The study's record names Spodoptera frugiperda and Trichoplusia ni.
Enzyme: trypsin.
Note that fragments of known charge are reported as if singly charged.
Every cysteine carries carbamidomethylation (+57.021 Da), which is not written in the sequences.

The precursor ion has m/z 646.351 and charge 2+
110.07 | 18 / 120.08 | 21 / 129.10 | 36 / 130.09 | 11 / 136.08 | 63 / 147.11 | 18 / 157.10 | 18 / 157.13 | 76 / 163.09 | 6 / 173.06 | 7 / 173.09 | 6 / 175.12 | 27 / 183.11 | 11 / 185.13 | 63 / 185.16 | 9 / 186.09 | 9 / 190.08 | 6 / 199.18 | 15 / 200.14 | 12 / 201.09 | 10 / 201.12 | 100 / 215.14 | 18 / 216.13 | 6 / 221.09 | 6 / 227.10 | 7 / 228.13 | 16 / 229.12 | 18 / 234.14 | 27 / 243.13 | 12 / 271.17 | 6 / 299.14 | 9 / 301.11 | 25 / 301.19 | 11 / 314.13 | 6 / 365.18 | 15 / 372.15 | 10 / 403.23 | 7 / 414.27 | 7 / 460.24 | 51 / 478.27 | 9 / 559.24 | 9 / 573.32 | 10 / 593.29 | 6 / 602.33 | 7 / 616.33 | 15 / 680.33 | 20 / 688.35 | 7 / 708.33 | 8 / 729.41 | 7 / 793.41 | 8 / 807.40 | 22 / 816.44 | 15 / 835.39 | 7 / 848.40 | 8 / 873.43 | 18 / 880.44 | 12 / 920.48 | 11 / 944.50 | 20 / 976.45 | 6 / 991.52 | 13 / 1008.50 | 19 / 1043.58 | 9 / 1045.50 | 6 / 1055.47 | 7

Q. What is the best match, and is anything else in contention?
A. AIVGASLSDIM(ox)AK
Posterior probability: 0.99

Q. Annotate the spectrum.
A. 201.12 is y2-NH3; 157.13 is a2; 185.13 is b2; 129.10 is y1-H2O; 944.50 is y10-CH4SO; 680.33 is y6; 1008.50 is y10; 147.11 is y1; 228.13 is internal VGA; 816.44 is y8-CH4SO; 365.18 is y3; 616.33 is y6-CH4SO; 880.44 is y8; 200.14 is y2-H2O; 301.19 is y3-CH4SO; 130.09 is y1-NH3; 478.27 is y4; 1043.58 is y11-CH4SO; 793.41 is y7; 729.41 is y7-CH4SO; 414.27 is y4-CH4SO; 593.29 is y5

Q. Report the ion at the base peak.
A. The peak at m/z 201.12 is assigned to y2-NH3, which represents the last 2 residues (AK), charge 1+ after loss of ammonia.